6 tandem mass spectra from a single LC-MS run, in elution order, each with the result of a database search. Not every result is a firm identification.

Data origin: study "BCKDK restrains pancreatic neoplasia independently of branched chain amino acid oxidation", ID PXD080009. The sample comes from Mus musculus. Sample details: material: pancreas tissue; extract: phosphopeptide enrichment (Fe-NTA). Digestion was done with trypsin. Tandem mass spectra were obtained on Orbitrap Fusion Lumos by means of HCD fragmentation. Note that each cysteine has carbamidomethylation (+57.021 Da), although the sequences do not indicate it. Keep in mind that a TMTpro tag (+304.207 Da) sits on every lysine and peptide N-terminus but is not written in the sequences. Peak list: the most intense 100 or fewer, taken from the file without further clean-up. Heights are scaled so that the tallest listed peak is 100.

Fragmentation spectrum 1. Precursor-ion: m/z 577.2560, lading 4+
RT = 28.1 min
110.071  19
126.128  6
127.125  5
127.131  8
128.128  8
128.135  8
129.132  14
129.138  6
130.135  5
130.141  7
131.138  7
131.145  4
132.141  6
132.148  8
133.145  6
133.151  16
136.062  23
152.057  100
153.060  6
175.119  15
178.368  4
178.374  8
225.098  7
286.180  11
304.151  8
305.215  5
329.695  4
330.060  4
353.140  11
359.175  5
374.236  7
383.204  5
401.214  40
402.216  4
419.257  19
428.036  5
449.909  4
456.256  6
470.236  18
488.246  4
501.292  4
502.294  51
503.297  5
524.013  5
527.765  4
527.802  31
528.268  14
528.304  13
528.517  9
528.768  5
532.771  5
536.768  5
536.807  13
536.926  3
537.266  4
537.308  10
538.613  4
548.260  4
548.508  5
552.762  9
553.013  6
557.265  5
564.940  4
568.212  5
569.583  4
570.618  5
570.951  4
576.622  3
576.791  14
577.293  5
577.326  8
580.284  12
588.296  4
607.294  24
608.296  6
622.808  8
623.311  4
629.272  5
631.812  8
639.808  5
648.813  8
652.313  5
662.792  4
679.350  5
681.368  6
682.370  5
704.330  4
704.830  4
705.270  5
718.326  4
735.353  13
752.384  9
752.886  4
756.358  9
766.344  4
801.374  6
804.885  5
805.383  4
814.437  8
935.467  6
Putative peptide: NT[Phospho]PSQHSHSIQHS[Phospho]PER [95%]
Calculated mass: 2304.9963 Da
Organism: Mus musculus
Annotation: {"110.07": "imm H", "126.13": "reporter", "127.13": "reporter", "127.13": "reporter", "128.13": "reporter", "128.14": "reporter", "129.13": "reporter", "129.14": "reporter", "130.14": "reporter", "130.14": "reporter", "131.14": "reporter", "131.15": "reporter", "132.14": "reporter", "132.15": "reporter", "133.15": "reporter", "133.15": "reporter", "175.12": "y1", "225.10": "internal HS", "304.15": "y5-H3PO4(2+)", "305.22": "intact tag", "353.14": "y5(2+)", "383.20": "y3-H2O", "401.21": "y3", "402.22": "y3+i", "419.26": "b1", "470.24": "y4-H3PO4", "502.29": "b2-H3PO4", "503.30": "b2-H3PO4+i", "536.77": "y9-H3PO4(2+)", "537.27": "y9-H3PO4(2+)+i", "552.76": "precursor-H3PO4(4+)", "553.01": "precursor-H3PO4(4+)+i", "568.21": "y4", "569.58": "y14(3+)", "580.28": "y10-H3PO4(2+)", "588.30": "b8-H3PO4(2+)", "607.29": "y5-H3PO4", "608.30": "y5-H3PO4+i", "629.27": "y10(2+)", "631.81": "b9-H3PO4(2+)", "648.81": "y11-H3PO4(2+)", "705.27": "y5", "735.35": "y6-H3PO4", "752.38": "b11-H3PO4(2+)", "752.89": "b11-H3PO4(2+)+i", "756.36": "y13-H3PO4(2+)", "766.34": "b4-H2O", "801.37": "b11(2+)", "804.89": "y14-H3PO4(2+)", "805.38": "y14-H3PO4(2+)+i", "814.44": "b5-H3PO4", "935.47": "y8-H3PO4"}

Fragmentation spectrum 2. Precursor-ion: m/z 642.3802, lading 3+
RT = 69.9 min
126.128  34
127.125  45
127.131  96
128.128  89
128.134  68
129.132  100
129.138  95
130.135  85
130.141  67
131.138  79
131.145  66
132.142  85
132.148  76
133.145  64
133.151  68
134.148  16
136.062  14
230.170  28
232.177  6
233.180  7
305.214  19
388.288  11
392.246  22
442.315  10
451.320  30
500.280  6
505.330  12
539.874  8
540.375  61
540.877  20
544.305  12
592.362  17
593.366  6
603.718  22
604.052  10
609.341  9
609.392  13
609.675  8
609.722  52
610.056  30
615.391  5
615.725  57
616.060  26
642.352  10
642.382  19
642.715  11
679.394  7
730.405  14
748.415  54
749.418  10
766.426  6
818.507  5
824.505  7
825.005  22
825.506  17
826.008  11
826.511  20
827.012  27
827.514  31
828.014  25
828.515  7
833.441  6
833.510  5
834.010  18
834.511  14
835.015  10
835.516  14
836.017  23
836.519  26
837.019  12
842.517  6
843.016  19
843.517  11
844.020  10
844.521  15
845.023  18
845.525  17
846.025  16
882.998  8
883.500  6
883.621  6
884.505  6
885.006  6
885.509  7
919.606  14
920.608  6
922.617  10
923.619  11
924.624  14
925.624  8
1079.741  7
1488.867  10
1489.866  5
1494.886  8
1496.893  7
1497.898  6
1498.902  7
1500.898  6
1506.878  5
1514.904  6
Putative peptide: SLSSS[Phospho]PVKK [99%]
Calculated mass: 1924.1216 Da
Organism: Mus musculus
Annotation: {"126.13": "reporter", "127.13": "reporter", "127.13": "reporter", "128.13": "reporter", "128.13": "reporter", "129.13": "reporter", "129.14": "reporter", "130.14": "reporter", "130.14": "reporter", "131.14": "reporter", "131.15": "reporter", "132.14": "reporter", "132.15": "reporter", "133.15": "reporter", "133.15": "reporter", "134.15": "reporter", "305.21": "intact tag", "392.25": "b1", "442.32": "y2(2+)", "451.32": "y1", "505.33": "b2", "540.38": "y4(2+)", "540.88": "y4(2+)+i", "592.36": "b3", "593.37": "b3+i", "609.72": "precursor-H3PO4(3+)", "610.06": "precursor-H3PO4(3+)+i", "642.38": "precursor(3+)", "642.72": "precursor(3+)+i", "679.39": "b4", "748.42": "b5-H3PO4", "749.42": "b5-H3PO4+i", "883.62": "y2", "1079.74": "y4"}

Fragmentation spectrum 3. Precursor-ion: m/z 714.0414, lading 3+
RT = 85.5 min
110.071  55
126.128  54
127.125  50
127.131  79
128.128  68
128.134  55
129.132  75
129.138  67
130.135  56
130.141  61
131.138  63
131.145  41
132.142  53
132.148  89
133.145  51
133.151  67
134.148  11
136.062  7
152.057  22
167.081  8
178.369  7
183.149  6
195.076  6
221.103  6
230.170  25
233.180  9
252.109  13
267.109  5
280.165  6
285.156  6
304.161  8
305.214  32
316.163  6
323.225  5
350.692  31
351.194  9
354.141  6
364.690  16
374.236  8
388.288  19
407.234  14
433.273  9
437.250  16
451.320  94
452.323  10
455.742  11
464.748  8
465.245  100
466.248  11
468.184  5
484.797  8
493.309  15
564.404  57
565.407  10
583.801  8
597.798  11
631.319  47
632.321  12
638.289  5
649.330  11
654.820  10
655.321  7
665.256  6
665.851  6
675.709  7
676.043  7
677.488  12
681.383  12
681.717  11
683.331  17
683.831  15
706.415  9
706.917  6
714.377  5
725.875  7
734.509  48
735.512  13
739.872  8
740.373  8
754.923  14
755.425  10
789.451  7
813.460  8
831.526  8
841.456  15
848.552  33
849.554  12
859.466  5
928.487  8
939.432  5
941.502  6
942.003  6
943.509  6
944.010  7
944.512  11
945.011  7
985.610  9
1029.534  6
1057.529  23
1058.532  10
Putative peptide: CPS[Phospho]PISEHNGLIK [99%]
Calculated mass: 2139.1045 Da
Organism: Mus musculus
Annotation: {"110.07": "imm H", "126.13": "reporter", "127.13": "reporter", "127.13": "reporter", "128.13": "reporter", "128.13": "reporter", "129.13": "reporter", "129.14": "reporter", "130.14": "reporter", "130.14": "reporter", "131.14": "reporter", "131.15": "reporter", "132.14": "reporter", "132.15": "reporter", "133.15": "reporter", "133.15": "reporter", "134.15": "reporter", "252.11": "internal HN", "267.11": "internal EH", "285.16": "internal NGL", "305.21": "intact tag", "354.14": "internal SEH", "437.25": "a1", "451.32": "y1", "452.32": "y1+i", "465.25": "b1", "466.25": "b1+i", "468.18": "internal SEHN", "484.80": "y6-NH3(2+)", "493.31": "y6(2+)", "564.40": "y2", "565.41": "y2+i", "597.80": "b8-H3PO4(2+)", "631.32": "b3-H3PO4", "632.32": "b3-H3PO4+i", "654.82": "b9-H3PO4(2+)", "655.32": "b9-H3PO4(2+)+i", "677.49": "y3", "681.38": "precursor-H3PO4(3+)", "681.72": "precursor-H3PO4(3+)+i", "683.33": "b10-H3PO4(2+)", "683.83": "b10-H3PO4(2+)+i", "706.42": "y10(2+)", "706.92": "y10(2+)+i", "734.51": "y4", "735.51": "y4+i", "739.87": "b11-H3PO4(2+)", "740.37": "b11-H3PO4(2+)+i", "789.45": "y12-H3PO4(2+)", "831.53": "y5-NH3", "841.46": "b5-H3PO4", "848.55": "y5", "849.55": "y5+i", "928.49": "b6-H3PO4", "939.43": "b5", "985.61": "y6", "1057.53": "b7-H3PO4", "1058.53": "b7-H3PO4+i"}

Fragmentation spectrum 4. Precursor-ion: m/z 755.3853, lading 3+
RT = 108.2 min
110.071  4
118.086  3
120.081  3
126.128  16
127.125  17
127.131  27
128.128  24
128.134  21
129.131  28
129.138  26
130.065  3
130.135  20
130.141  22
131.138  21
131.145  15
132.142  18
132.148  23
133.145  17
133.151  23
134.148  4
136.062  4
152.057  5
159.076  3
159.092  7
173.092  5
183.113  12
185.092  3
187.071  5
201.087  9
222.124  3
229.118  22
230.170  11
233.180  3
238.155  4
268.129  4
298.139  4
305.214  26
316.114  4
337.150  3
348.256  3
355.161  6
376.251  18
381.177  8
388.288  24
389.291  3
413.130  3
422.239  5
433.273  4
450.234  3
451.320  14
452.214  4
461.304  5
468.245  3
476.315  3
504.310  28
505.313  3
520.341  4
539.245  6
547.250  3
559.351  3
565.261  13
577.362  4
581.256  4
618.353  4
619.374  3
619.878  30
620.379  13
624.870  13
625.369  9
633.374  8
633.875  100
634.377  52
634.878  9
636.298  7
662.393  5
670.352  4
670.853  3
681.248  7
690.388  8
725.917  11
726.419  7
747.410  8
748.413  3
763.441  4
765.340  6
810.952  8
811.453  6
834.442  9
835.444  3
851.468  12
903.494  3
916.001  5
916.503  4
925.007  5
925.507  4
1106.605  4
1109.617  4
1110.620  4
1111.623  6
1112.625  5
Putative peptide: AQWGSKPSTS[Phospho]LDAEV [90%] / AQWGSKPST[Phospho]SLDAEV [5%]
The fragments leave the site open.
Calculated mass: 2263.1383 Da
Organism: Mus musculus
Annotation for the first candidate: {"118.09": "y1", "126.13": "reporter", "127.13": "reporter", "127.13": "reporter", "128.13": "reporter", "128.13": "reporter", "129.13": "reporter", "129.14": "reporter", "130.14": "reporter", "130.14": "reporter", "131.14": "reporter", "131.15": "reporter", "132.14": "reporter", "132.15": "reporter", "133.15": "reporter", "133.15": "reporter", "134.15": "reporter", "159.09": "imm W", "229.12": "y2-H2O", "305.21": "intact tag", "316.11": "internal DAE", "348.26": "a1", "376.25": "b1", "476.32": "a2", "504.31": "b2", "505.31": "b2+i", "559.35": "internal GSK-H2O", "577.36": "internal GSK", "624.87": "b6-H2O(2+)", "625.37": "b6-H2O(2+)+i", "633.88": "b6(2+)", "634.38": "b6(2+)+i", "634.88": "b6(2+)+2i", "662.39": "a3", "681.25": "internal PSTS[Phospho]LD", "690.39": "b3", "725.92": "b8(2+)", "726.42": "b8(2+)+i", "747.41": "b4", "748.41": "b4+i", "763.44": "internal WGSK", "810.95": "b10-H3PO4(2+)", "811.45": "b10-H3PO4(2+)+i", "834.44": "b5", "835.44": "b5+i", "925.01": "b12-H3PO4(2+)", "925.51": "b12-H3PO4(2+)+i"}

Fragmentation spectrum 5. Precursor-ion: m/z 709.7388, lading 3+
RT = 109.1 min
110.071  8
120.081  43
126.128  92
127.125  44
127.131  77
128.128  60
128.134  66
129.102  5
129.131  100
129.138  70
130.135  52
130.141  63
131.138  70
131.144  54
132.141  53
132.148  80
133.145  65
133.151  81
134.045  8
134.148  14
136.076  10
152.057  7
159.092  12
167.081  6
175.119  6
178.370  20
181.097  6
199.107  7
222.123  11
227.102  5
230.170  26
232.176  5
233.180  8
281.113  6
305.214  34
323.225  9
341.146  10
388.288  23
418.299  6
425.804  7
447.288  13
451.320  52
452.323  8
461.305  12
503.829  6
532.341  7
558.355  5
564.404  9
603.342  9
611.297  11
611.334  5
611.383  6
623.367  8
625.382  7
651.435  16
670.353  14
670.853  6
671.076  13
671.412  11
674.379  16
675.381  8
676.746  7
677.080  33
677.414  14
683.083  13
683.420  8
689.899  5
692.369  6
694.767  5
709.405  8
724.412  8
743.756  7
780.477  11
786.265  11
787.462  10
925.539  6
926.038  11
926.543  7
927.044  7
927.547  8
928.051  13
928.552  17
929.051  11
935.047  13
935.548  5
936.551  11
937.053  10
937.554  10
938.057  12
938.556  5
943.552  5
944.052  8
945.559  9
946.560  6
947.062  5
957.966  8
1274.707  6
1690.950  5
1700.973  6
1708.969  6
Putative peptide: KSS[Phospho]LGWESLK [80%] / KS[Phospho]SLGWESLK [20%]
The fragments leave the site open.
Organism: Mus musculus
Annotation for the first candidate: {"126.13": "reporter", "127.13": "reporter", "127.13": "reporter", "128.13": "reporter", "128.13": "reporter", "129.13": "reporter", "129.14": "reporter", "130.14": "reporter", "130.14": "reporter", "131.14": "reporter", "131.14": "reporter", "132.14": "reporter", "132.15": "reporter", "133.15": "reporter", "133.15": "reporter", "134.15": "reporter", "159.09": "imm W", "305.21": "intact tag", "447.29": "b3-H3PO4(2+)", "451.32": "y1", "452.32": "y1+i", "503.83": "b4-H3PO4(2+)", "532.34": "b5-H3PO4(2+)", "564.40": "y2", "603.34": "y8-H3PO4(2+)", "625.38": "b6-H3PO4(2+)", "651.44": "y3", "677.08": "precursor-H3PO4(3+)", "677.41": "precursor-H3PO4(3+)+i", "689.90": "b7-H3PO4(2+)", "780.48": "y4"}

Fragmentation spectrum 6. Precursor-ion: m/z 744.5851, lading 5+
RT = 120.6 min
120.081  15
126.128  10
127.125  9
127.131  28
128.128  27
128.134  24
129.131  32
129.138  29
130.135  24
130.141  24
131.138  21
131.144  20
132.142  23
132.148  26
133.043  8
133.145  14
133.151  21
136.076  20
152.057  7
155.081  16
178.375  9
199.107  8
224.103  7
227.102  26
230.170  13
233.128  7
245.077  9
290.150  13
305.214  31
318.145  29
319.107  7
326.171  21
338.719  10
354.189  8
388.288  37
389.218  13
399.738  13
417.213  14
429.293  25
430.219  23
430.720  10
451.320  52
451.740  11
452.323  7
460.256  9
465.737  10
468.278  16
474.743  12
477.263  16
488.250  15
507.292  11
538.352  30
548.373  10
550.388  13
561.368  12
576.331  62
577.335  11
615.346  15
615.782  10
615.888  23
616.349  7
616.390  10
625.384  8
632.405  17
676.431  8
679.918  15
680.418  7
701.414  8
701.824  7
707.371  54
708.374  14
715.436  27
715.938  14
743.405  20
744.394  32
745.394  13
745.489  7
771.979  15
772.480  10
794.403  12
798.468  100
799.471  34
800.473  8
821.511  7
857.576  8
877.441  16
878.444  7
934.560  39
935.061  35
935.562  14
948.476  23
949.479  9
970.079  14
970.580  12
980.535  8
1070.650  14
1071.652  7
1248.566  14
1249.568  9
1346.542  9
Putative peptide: GDVMST[Phospho]ACGTPGYVAPEVLAQKPYSK [85%] / GDVMSTACGT[Phospho]PGYVAPEVLAQKPYSK [5%]
The fragments leave the site open.
Calculated mass: 3717.8969 Da
Organism: Mus musculus
Annotation for the first candidate: {"126.13": "reporter", "127.13": "reporter", "127.13": "reporter", "128.13": "reporter", "128.13": "reporter", "129.13": "reporter", "129.14": "reporter", "130.14": "reporter", "130.14": "reporter", "131.14": "reporter", "131.14": "reporter", "132.14": "reporter", "132.15": "reporter", "133.04": "imm C(cam)", "133.15": "reporter", "133.15": "reporter", "136.08": "imm Y", "155.08": "internal PG", "199.11": "internal TP", "227.10": "internal PE", "305.21": "intact tag", "318.15": "internal PGY", "319.11": "internal CGT", "326.17": "internal PEV", "399.74": "y4(2+)", "417.21": "internal PGYV", "451.32": "y1", "452.32": "y1+i", "477.26": "b2", "488.25": "internal PGYVA", "538.35": "y2", "561.37": "internal QK", "576.33": "b3", "577.34": "b3+i", "615.89": "y5(2+)", "616.39": "y5(2+)+i", "632.41": "internal AQK", "679.92": "y6(2+)", "680.42": "y6(2+)+i", "701.41": "y3", "707.37": "b4", "708.37": "b4+i", "715.44": "y7(2+)", "715.94": "y7(2+)+i", "745.49": "internal LAQK", "771.98": "y8(2+)", "772.48": "y8(2+)+i", "794.40": "b5", "798.47": "y4", "799.47": "y4+i", "800.47": "y4+2i", "821.51": "y9(2+)", "877.44": "b6-H3PO4", "878.44": "b6-H3PO4+i", "934.56": "y11(2+)", "935.06": "y11(2+)+i", "935.56": "y11(2+)+2i", "948.48": "b7-H3PO4", "949.48": "b7-H3PO4+i", "970.08": "y12(2+)", "970.58": "y12(2+)+i", "1346.54": "b10-H2O"}